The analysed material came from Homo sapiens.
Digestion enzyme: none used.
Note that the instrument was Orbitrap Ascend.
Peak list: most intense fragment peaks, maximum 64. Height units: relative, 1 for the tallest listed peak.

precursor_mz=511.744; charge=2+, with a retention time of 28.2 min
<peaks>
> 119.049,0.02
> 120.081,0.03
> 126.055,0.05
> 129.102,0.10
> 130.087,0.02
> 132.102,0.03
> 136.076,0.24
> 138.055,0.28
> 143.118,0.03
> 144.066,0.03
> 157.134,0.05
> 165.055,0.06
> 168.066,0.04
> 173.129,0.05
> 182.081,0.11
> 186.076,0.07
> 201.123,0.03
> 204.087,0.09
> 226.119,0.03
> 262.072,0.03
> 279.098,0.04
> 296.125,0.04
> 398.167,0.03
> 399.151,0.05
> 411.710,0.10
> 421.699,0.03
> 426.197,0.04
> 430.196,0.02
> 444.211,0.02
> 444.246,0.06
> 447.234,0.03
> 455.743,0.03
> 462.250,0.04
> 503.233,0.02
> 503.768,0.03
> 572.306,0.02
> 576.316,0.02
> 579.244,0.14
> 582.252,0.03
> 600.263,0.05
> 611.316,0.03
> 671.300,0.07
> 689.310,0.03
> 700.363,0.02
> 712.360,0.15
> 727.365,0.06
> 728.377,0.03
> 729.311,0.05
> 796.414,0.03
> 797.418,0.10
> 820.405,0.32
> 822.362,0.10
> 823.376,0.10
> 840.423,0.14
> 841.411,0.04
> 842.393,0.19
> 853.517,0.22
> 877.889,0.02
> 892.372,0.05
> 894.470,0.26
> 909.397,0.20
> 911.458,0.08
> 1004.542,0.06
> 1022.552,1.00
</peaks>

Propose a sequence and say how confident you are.
LSKDPGENY
Certainty: secure

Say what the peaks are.
y1 at 182.081, y2 at 296.125, y5 at 579.244, y7 at 822.362, y8 at 909.397, b2 at 201.123, b4 at 444.246, b7 at 727.365, b8 at 841.411, y2-NH3 at 279.098, y8-NH3 at 892.372, a2 at 173.129, prec-NH3(2+) at 503.233, int(PGEN) at 398.167, int(DPGE) at 399.151, immonium Y at 136.076

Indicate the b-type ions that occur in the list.
b2, b4, b7 and b8.

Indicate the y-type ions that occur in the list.
y1, y2, y5, y7 and y8.